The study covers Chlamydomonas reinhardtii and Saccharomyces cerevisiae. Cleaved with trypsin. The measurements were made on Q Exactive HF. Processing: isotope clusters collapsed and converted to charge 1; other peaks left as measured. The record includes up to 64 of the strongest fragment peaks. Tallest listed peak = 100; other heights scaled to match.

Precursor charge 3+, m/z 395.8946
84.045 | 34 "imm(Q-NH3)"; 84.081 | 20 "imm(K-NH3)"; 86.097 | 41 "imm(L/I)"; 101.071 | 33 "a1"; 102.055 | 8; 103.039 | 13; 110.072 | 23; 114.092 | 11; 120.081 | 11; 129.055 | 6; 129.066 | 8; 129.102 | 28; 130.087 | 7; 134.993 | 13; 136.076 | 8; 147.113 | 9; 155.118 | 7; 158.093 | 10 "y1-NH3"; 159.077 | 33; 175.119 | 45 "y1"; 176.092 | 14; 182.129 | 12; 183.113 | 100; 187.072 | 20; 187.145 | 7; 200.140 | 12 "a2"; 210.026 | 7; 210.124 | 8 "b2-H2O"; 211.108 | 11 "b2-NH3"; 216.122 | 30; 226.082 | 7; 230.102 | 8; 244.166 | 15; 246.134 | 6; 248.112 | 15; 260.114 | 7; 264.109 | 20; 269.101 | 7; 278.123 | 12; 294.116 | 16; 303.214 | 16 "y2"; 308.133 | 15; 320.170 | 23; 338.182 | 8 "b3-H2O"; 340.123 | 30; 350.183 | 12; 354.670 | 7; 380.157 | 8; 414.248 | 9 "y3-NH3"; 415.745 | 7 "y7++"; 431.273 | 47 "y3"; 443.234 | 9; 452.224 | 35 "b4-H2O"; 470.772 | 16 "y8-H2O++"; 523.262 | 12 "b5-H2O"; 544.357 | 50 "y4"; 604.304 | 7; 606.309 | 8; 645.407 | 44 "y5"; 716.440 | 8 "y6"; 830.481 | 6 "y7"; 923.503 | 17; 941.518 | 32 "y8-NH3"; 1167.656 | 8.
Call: QVQNATLQKR (near certain)
Modified residues: none
Formula: C49H88N18O16
Monoisotopic mass: 1184.6626 Da
Intensity explained: 44%
Protein match: rRNA-processing protein EBP2 (EBP2, P36049)
Protein positions: 317-326
Organism: Saccharomyces cerevisiae
Measured neutral mass: 1184.662 Da
Order taken from the database: Q1-Q3